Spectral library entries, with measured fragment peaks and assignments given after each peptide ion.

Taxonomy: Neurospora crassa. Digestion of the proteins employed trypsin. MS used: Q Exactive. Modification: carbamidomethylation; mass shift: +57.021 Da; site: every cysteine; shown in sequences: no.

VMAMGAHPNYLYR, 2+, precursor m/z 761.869
101.072	37	?
104.054	11	immonium M
110.072	83	immonium H
120.081	15	?
129.066	14	?
129.103	38	?
130.087	12	?
136.076	29	immonium Y
143.118	6	?
147.113	25	?
155.119	38	?
171.113	28	?
175.120	37	y1
185.165	18	?
199.181	23	?
200.140	7	?
201.124	16	?
203.122	41	a2
212.104	29	?
213.161	20	?
227.176	17	?
228.135	15	?
231.117	47	b2
234.145	6	?
239.176	10	?
244.094	22	?
246.128	11	?
247.111	14	?
249.160	6	?
260.107	11	AMG internal
277.156	6	?
284.198	26	?
302.154	26	b3
331.147	6	AMGA internal
341.220	34	?
345.159	10	?
375.167	11	PNY internal
403.160	26	?
472.738	11	?
481.748	6	y7++
514.274	25	?
515.278	30	?
545.774	13	y9++
643.317	14	?
673.319	25	?
716.396	10	?
804.369	18	?
825.429	100	y6
831.385	6	?
869.434	6	?
870.442	6	?
959.420	11	?
961.427	12	?
962.483	20	y7
963.472	11	?
1033.519	7	y8
1055.531	12	?
1081.531	11	?
1090.545	29	y9
1091.534	15	?
1123.480	11	?
1124.500	23	?
1221.577	6	y10
1292.615	21	y11
Match confidence: near certain

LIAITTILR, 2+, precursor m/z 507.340
102.055	4	?
103.055	3	?
104.053	3	?
110.072	19	?
116.071	4	?
120.081	50	?
126.128	6	?
129.103	14	?
130.065	6	?
130.087	6	?
136.076	21	?
141.103	4	?
143.118	3	?
147.113	7	?
157.134	14	IA-CO internal
158.093	6	y1-NH3
159.077	6	?
159.092	15	?
171.113	4	?
175.120	32	y1
176.107	8	?
180.103	5	?
184.074	8	?
185.129	9	IA internal
185.165	3	?
186.124	10	?
187.071	4	?
187.145	4	IT-CO internal
188.072	5	?
197.129	4	IT-H2O internal
199.181	79	a2
201.124	4	?
205.097	4	?
214.119	6	?
215.140	4	IT internal
219.149	3	?
227.176	35	b2
233.165	4	?
244.092	7	?
249.160	4	?
251.151	3	?
271.176	8	y2-NH3
272.176	4	?
288.204	4	y2
289.191	13	?
298.177	4	?
298.213	14	b3
315.130	4	?
351.203	4	?
369.214	9	?
401.286	4	y3
416.193	5	?
482.302	5	?
488.318	4	?
489.228	4	?
502.337	8	y4
549.317	6	?
603.384	36	y5
627.383	9	?
698.421	7	?
716.468	22	y6
743.473	5	?
787.505	100	y7
900.592	5	y8
Match confidence: near certain